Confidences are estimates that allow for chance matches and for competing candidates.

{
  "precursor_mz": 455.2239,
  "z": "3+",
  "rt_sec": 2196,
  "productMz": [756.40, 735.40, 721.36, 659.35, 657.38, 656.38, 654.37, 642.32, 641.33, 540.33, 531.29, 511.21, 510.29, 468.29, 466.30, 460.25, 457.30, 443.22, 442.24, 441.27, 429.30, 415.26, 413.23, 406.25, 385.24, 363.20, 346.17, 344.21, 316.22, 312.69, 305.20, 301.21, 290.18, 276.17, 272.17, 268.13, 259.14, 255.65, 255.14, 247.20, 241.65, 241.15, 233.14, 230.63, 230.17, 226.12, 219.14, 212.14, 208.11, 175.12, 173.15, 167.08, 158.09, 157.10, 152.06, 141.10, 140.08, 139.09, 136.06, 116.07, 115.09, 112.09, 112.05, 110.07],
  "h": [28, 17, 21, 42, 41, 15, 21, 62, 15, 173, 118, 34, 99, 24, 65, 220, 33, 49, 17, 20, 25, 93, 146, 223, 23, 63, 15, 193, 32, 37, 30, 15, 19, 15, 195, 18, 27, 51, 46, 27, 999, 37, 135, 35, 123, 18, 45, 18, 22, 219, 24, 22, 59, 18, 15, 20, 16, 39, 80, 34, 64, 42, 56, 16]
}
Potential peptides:
  (+229.16)-NS(+79.97)PPQAPSTR (prob. 99%)
Mods: a TMT 6/10/11-plex tag on the N-terminus and phosphorylation on S2
Chemical formula: C51[13C]4H92N16[15N]O21P
Precursor error: +0.2 ppm
Share of listed intensity explained: 37%
Protein: Serine/threonine-protein kinase 11-interacting protein (STK11IP, Q8N1F8)
Organism: Homo sapiens
Observed mass: 1362.650 Da
Order taken from the database: none
Fragment matches: 460.25 y4+, 175.12 y1+, 344.21 b1+, 413.23 b2-H3PO4+, 230.17 intact tag, 531.29 y5+, 510.29 b3-H3PO4+, 363.20 y3+, 642.32 y6-NH3+, 158.09 y1-NH3+, 443.22 y4-NH3+, 112.09 imm(R-NH3), 659.35 y6+, 230.63 y4++, 511.21 b2+, 316.22 a1+, 756.40 y7+, 259.14 y2-NH3+, 735.40 b5-H3PO4+, 442.24 y4-H2O+, 276.17 y2+, 346.17 y3-NH3+, 641.33 y6-H2O+

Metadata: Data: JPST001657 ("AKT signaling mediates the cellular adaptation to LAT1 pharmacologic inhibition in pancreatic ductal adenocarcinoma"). The sample is from Homo sapiens. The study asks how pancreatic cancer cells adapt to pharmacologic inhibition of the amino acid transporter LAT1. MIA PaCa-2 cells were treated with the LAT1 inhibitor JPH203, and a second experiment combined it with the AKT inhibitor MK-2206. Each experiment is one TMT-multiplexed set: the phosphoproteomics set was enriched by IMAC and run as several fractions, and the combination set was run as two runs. Proteolysis was carried out with trypsin. The measurements were made on Q Exactive.